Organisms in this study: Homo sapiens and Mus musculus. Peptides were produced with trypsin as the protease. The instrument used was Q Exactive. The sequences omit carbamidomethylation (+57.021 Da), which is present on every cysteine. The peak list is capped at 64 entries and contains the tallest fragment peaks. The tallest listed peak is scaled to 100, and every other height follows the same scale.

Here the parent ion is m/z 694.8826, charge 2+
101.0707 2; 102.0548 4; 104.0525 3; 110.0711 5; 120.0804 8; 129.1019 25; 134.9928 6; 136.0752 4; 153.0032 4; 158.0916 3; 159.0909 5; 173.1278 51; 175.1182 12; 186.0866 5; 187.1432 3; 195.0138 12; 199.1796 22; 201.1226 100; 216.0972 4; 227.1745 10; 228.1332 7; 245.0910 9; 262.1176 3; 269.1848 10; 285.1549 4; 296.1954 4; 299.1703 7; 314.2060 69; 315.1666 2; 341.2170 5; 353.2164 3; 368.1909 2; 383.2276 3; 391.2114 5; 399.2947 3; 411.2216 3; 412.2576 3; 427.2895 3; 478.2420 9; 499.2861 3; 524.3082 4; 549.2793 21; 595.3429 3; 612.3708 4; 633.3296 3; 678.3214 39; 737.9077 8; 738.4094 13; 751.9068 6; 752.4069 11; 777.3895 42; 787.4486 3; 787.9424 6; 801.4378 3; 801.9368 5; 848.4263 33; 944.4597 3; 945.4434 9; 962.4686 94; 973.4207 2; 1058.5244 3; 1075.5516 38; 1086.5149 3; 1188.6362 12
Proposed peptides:
  SLNLLACESLLR [good, 90%]
Calculated mass: 1387.7493 Da
Error: +0.9 ppm
Explained intensity: 43%
Cleavages seen: 5 of 11
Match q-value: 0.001
From protein: Tetratricopeptide repeat protein 29 (TTC29, Q8NA56)
Position in protein: 224-235
Residues whose order the peaks leave open: S1-L2, C7-L11
Peak identities: 201.1226 [b2]; 314.2060 [internal SLL]; 173.1278 [a2]; 777.3895 [y6]; 848.4263 [y7]; 175.1182 [y1]; 1188.6362 [y10]; 341.2170 [internal LNL]; 296.1954 [internal SLL-H2O]; 102.0548 [immonium E]; 524.3082 [b5-NH3]; 612.3708 [b6]; 411.2216 [b4-NH3]; 158.0916 [y1-NH3]; 595.3429 [b6-NH3]; 315.1666 [b3]